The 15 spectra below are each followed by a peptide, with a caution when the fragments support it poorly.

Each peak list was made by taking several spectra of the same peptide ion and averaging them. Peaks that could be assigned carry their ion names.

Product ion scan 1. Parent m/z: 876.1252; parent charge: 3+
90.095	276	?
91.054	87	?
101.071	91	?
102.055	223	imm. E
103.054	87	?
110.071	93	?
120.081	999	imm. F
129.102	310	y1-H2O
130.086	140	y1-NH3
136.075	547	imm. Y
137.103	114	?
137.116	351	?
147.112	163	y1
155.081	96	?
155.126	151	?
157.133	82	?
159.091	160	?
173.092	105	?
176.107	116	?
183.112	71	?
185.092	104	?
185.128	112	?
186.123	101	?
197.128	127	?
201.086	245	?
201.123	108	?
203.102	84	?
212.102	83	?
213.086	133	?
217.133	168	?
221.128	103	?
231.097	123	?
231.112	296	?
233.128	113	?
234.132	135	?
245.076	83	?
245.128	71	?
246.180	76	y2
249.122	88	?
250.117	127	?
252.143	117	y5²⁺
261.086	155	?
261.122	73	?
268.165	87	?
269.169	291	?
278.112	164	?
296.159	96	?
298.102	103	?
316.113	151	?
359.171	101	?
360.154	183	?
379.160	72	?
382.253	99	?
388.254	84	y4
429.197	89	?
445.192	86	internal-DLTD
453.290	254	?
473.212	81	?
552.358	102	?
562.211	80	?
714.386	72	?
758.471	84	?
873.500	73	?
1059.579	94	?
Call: F(deam)TEVGYVGKEVDSIIRDLTDAAVK (confidence 90%)
Chemical formula: C117H188N28O40
Intensity explained: 29%

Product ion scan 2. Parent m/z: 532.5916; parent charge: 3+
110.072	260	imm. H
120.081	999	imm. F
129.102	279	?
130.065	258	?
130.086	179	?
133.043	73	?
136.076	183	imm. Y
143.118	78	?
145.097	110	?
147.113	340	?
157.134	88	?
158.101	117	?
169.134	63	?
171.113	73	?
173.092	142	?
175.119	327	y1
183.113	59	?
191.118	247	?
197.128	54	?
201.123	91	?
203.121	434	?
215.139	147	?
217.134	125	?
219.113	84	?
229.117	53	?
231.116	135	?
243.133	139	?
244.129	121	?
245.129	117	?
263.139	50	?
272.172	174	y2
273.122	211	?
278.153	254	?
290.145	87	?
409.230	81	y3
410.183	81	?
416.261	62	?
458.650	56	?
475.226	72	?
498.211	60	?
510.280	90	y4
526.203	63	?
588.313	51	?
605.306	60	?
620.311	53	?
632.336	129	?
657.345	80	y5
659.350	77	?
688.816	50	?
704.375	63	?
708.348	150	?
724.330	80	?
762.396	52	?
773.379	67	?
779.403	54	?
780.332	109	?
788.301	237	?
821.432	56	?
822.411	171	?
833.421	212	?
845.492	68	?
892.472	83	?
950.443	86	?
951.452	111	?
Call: PYH(me)PTDVDFTHPR (confidence 90%)
Chemical formula: C73H102N20O21
Intensity explained: 25%

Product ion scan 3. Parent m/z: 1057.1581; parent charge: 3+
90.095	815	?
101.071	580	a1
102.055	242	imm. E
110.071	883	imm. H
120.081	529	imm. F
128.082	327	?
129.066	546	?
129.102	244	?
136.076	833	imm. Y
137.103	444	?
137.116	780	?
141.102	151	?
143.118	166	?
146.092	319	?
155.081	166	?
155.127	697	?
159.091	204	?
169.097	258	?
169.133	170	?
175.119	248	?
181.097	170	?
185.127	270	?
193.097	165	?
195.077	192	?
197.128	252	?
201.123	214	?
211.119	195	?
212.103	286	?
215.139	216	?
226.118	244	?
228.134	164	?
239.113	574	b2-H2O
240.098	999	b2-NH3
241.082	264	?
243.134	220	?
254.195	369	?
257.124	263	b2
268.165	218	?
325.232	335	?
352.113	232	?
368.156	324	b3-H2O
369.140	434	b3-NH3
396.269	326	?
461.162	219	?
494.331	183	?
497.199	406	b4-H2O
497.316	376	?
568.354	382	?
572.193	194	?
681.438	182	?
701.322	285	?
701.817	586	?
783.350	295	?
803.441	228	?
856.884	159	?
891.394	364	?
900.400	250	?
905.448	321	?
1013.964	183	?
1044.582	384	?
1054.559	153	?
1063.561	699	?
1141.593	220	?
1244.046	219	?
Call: QQEEPEHFR(cit)LDYF(deam)SVQSGSNDIATAAVK(deam) (confidence 25%) / QQEEPEHFRLDYF(deam)SVQSGSN(deam)DIATAAVK(deam) (confidence 15%) / QQEEPEHFRLDYF(deam)SVQ(deam)SGSNDIATAAVK(deam) (confidence 15%)
Localization is not certain.

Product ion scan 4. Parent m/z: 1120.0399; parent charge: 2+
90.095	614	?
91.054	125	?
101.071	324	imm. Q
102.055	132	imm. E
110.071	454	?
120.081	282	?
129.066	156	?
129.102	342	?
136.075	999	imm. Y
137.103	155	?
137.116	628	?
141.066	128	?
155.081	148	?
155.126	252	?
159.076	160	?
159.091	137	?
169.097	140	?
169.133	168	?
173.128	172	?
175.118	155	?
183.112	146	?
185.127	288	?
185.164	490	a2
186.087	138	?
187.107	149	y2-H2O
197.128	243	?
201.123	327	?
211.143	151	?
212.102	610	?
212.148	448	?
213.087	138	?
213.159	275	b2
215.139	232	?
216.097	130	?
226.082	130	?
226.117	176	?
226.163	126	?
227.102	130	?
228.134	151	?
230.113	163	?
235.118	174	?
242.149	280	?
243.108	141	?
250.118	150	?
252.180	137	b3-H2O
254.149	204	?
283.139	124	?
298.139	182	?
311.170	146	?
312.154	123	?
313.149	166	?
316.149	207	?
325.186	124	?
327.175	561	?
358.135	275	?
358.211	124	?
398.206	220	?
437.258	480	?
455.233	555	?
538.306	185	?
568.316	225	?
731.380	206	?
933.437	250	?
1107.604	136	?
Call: VIGTATSENGAQAISDYLGAN(deam)GK(deam) (confidence 30%) / VIGTATSEN(deam)GAQAISDYLGANGK(deam) (confidence 20%) / VIGTATSENGAQ(deam)AISDYLGANGK(deam) (confidence 5%)
Localization is not certain.

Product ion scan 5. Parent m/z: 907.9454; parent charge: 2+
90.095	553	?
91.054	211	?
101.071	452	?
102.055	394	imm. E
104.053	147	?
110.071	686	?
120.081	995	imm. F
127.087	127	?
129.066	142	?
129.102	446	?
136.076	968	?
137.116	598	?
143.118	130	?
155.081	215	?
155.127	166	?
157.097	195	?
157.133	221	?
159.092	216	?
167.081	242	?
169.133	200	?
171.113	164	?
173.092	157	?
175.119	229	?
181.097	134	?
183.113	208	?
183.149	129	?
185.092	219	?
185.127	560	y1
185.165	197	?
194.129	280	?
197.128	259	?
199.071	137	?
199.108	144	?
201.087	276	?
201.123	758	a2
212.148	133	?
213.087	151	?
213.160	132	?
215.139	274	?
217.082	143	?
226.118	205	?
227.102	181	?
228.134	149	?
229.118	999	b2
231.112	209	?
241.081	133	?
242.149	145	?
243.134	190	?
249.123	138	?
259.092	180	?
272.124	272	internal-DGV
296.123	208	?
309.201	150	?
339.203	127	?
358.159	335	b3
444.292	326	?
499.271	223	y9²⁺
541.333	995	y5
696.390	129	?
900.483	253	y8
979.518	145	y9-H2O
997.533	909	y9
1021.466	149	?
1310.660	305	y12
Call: VEEFPSEPPFDGVISR(+10) (confidence 90%)
Chemical formula: C76[13C]6H121N15[15N]4O27
Intensity explained: 38%

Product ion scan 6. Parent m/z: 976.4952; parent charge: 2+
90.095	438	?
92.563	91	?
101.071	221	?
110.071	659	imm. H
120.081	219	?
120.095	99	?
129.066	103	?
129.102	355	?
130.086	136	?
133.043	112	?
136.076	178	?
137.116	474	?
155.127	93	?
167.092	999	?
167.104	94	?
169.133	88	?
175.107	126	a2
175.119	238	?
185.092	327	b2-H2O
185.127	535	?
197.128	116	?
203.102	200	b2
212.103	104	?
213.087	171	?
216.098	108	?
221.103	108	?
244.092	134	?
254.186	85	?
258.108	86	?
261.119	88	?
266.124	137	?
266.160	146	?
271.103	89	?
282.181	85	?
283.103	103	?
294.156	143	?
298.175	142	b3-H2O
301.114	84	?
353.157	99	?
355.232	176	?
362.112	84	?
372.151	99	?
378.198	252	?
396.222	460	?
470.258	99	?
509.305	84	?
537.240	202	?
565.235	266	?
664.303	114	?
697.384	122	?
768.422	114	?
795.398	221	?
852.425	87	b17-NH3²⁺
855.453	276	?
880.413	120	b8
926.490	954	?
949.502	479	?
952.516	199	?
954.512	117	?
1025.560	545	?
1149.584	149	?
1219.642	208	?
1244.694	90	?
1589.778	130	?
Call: TTLPDSAH(cam)VASASTIPNR(cam) (confidence 50%) / TTLPD(cam)SAHVASASTIPNR(cam) (confidence 5%)
Localization is not certain.

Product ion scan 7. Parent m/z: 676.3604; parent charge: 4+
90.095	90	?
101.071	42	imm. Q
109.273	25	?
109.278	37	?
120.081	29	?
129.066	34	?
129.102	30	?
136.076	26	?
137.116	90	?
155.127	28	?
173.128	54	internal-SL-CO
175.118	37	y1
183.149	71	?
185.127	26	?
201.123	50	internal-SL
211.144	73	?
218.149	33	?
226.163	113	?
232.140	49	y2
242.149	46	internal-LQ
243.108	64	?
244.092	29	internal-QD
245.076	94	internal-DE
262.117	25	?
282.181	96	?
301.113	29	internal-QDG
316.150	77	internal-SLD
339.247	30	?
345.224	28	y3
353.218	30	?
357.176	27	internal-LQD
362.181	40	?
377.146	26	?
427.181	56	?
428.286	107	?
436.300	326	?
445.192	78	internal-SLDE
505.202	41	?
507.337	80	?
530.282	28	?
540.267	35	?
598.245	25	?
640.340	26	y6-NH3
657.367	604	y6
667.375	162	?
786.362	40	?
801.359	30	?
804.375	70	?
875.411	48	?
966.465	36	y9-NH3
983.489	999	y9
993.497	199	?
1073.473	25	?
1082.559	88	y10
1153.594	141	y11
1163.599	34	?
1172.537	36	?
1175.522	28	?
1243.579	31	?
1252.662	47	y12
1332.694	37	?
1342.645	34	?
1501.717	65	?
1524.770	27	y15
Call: KIK(+8)SLDELQDGSQVAVPNDPTNLGR (confidence 90%)
Chemical formula: C108[13C]6H192N32[15N]2O41
Intensity explained: 51%

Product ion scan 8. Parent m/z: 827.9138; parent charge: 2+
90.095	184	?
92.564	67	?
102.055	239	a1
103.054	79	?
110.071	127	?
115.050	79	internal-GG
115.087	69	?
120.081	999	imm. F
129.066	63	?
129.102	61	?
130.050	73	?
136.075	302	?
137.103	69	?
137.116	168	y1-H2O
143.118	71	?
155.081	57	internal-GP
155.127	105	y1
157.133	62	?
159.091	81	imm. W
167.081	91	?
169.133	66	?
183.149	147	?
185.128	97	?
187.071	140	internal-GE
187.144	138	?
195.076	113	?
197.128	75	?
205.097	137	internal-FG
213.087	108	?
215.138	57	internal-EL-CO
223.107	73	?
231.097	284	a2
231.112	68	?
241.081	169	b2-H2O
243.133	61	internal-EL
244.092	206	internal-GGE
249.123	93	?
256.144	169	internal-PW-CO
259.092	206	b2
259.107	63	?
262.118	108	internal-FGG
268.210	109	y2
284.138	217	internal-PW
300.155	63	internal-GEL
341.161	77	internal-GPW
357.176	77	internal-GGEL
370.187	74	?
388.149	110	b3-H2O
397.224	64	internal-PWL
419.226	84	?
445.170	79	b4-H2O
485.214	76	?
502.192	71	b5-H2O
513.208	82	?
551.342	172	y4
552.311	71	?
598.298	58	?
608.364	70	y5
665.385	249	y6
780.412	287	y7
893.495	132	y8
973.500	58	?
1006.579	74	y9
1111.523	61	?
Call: EEFGGELIDGGPWLK(+8) (confidence 99%)
Chemical formula: C70[13C]6H111N15[15N]2O24
Intensity explained: 64%

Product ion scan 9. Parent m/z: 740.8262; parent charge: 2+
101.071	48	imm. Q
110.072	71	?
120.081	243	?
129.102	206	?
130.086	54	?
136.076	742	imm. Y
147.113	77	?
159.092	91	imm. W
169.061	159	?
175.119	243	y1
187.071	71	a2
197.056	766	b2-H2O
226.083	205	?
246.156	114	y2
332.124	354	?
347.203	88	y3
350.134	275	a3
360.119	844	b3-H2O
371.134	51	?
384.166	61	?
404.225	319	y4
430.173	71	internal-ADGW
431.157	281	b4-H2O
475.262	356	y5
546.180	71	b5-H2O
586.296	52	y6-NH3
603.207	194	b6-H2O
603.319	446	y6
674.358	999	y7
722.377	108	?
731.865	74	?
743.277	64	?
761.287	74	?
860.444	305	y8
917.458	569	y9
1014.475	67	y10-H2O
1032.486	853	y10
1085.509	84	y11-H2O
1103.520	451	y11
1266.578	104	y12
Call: (ac)-DGYADGWAQAGTAR (confidence 99%)
Chemical formula: C63H89N19O23
Intensity explained: 83%

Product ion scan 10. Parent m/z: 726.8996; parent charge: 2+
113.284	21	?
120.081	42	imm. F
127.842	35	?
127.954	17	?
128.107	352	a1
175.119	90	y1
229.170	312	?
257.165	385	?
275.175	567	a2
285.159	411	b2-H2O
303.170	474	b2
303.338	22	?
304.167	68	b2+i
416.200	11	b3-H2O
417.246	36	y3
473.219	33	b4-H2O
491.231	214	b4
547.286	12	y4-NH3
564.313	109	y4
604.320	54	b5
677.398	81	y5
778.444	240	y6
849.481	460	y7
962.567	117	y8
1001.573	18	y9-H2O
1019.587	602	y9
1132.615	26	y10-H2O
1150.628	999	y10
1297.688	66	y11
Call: (ac)-IFMGLATIFLER (confidence 99%)
Chemical formula: C69H109N15O17S
Intensity explained: 87%

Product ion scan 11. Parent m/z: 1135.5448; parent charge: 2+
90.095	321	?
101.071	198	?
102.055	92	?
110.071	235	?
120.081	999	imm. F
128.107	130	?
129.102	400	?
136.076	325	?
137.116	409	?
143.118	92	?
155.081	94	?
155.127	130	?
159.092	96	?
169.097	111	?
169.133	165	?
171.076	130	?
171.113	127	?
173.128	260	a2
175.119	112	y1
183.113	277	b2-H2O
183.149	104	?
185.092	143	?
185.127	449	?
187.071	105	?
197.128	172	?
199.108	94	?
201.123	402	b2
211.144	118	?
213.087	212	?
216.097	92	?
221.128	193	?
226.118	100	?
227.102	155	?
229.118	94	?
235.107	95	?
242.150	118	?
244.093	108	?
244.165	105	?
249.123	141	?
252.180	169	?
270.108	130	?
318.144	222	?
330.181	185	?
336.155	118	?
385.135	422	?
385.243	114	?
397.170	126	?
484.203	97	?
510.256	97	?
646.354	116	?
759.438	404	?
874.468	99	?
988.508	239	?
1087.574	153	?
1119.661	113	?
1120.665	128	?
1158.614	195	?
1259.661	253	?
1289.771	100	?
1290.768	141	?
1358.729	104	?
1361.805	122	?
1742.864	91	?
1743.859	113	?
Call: VTF(deam)STPDGDVTAVN(deam)DLNFSLR (confidence 30%) / VTF(deam)STPDGDVTAVNDLN(deam)FSLR (confidence 25%) / VTF(deam)STPDGDVTAVNDLNFSLR(cit) (confidence 5%)
Localization is not certain.

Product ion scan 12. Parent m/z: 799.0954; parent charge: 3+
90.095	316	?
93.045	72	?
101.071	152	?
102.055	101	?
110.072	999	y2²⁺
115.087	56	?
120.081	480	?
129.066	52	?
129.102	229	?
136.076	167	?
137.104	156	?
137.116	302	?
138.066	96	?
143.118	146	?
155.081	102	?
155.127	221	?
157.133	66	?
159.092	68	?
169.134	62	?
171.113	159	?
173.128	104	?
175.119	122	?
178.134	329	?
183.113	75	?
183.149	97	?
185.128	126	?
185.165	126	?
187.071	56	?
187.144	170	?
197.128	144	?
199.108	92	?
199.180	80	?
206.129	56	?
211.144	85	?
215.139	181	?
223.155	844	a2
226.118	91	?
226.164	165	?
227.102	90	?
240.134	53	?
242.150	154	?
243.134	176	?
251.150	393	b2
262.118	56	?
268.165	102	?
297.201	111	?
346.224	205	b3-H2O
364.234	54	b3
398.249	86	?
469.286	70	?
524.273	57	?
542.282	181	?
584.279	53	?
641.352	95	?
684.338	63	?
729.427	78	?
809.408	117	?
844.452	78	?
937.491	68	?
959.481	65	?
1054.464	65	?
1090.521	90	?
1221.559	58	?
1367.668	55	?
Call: HIISINDLSR(cit)DDLN(deam)LVLATAAK(deam) (confidence 35%) / HIISIN(deam)DLSR(cit)DDLNLVLATAAK(deam) (confidence 20%)
Localization is not certain.

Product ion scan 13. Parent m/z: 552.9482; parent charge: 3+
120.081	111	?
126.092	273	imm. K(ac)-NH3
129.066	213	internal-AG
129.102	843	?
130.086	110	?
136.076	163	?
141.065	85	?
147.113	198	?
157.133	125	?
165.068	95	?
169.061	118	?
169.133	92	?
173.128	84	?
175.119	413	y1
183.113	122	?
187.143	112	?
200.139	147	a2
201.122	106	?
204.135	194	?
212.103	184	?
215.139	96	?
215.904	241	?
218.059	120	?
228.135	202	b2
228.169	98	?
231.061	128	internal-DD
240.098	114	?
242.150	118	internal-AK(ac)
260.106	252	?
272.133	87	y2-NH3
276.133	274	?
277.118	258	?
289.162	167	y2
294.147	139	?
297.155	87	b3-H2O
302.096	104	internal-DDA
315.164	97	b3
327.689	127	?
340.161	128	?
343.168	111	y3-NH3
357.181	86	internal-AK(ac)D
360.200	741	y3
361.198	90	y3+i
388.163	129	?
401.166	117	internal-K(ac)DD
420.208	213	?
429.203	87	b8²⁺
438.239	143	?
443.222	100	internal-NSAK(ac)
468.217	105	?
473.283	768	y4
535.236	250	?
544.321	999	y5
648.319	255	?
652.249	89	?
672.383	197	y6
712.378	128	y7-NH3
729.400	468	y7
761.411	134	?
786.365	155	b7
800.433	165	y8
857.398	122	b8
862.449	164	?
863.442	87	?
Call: INSAK(ac)DDAAGQAIANR (confidence 85%) / (ac)-INSAKDDAAGQAIANR (confidence 15%)
Localization is not certain.
Chemical formula: C67H113N23O26
Intensity explained: 51%

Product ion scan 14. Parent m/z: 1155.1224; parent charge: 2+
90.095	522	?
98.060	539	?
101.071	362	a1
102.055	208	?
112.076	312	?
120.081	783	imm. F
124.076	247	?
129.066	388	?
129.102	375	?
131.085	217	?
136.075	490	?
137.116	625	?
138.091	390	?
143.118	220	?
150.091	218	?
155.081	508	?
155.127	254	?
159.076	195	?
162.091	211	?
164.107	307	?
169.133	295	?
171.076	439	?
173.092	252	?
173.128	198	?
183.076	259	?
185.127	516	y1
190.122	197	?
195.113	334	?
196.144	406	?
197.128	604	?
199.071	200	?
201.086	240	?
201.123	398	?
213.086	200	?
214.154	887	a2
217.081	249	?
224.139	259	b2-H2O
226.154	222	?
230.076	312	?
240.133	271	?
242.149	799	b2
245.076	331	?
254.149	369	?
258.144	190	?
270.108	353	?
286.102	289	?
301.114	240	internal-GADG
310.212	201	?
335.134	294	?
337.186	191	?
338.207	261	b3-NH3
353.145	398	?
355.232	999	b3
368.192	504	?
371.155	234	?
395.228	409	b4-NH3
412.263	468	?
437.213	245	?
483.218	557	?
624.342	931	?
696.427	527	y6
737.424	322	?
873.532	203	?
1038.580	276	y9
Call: QIIGADGLIFQDLNDLIDAVR(+10) (confidence 90%)
Chemical formula: C96[13C]6H167N23[15N]4O33
Intensity explained: 27%

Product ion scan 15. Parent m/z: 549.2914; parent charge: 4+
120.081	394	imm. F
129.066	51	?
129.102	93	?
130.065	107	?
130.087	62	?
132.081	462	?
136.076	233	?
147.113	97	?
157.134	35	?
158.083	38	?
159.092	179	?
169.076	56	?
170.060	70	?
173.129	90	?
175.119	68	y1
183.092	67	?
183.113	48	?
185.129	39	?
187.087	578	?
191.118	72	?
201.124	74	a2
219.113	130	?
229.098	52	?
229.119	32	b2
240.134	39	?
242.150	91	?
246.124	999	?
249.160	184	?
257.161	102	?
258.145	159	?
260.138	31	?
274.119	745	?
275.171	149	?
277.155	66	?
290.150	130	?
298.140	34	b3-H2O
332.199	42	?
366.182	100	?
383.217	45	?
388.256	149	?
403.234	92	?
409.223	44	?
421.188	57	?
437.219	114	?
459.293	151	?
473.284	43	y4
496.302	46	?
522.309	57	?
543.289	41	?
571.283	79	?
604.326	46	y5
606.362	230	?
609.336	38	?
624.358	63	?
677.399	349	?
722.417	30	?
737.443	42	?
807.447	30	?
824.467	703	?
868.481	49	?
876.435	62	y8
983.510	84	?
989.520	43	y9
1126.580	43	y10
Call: LDSLQ(deam)LLHFHLGSQMANIR (confidence 90%)
Chemical formula: C97H156N28O28S
Intensity explained: 10%

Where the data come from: The sample under study is from Escherichia coli. Fragmentation: HCD.